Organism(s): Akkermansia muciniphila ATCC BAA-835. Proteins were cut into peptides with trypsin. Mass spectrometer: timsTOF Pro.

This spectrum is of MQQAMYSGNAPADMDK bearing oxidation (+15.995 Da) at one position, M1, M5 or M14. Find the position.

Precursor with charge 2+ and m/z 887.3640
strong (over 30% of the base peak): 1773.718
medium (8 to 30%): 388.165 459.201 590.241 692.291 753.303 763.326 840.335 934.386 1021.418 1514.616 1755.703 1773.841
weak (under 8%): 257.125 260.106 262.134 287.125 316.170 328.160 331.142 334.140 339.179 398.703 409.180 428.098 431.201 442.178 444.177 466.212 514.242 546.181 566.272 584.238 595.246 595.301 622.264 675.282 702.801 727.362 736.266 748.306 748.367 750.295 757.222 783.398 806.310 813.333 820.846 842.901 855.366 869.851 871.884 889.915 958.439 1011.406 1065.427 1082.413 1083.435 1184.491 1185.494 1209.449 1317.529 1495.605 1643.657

The modification sits at M14, so the peptide is MQQAMYSGNAPADM[+15.9949]DK. Placement on M14 fits y6+ at 692.291, y7+ at 763.326 and y10+ at 1021.418; placement on M5 does not. A fit to b3+ at 388.165, y6+ at 692.291 and y14+ at 1514.616 is obtained with M14 and not with M1.

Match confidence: secure
Matched peaks: [(409.180, "y3+ +M[+15.9949]DK"), (595.246, "y5+ +AD"), (692.291, "y6+ +P"), (763.326, "y7+ +A"), (934.386, "y9+ +GN"), (1021.418, "y10+ +S"), (1184.491, "y11+ +Y"), (1514.616, "y14+ +QAM"), (260.106, "b2+ +MQ"), (388.165, "b3+ +Q"), (459.201, "b4+ +A"), (590.241, "b5+ +M"), (753.303, "b6+ +Y"), (840.335, "b7+ +S"), (1011.406, "b9+ +GN"), (584.238, "y11-NH3++"), (813.333, "y15-NH3++"), (442.178, "b4-NH3+"), (855.366, "precursor-CH4SO++"), (1773.718, "precursor+"), (257.125, "internal QQ"), (328.160, "internal QQA"), (331.142, "internal QAM"), (546.181, "internal PADM[+15.9949]D"), (1185.494, "y11+ isotope")]